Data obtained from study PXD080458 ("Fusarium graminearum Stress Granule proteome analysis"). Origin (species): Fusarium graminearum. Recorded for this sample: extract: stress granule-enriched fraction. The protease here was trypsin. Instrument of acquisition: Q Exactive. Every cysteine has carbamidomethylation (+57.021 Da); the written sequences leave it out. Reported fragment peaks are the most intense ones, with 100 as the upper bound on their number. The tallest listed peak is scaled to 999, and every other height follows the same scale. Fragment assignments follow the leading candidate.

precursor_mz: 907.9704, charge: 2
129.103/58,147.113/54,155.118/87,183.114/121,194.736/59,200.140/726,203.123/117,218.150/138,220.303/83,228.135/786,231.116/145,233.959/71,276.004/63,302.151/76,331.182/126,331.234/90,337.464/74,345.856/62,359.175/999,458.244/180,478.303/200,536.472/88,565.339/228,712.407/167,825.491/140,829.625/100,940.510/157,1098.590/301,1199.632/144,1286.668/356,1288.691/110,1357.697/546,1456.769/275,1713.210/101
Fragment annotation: {"147.113": "y1", "218.150": "y2", "331.234": "y3", "478.303": "y4", "565.339": "y5", "712.407": "y6", "825.491": "y7", "940.510": "y8", "1098.590": "y10", "1199.632": "y11", "1286.668": "y12", "1357.697": "y13", "1456.769": "y14", "228.135": "b2", "359.175": "b3", "458.244": "b4", "129.103": "y1-H2O", "200.140": "a2", "331.182": "a3", "203.123": "MV-CO internal", "231.116": "MV internal", "302.151": "MVA internal"}
Proposed peptide: NLMVASTSADLFSFLAK
How sure: 99%
Backbone bonds with an ion: 14 of 16 | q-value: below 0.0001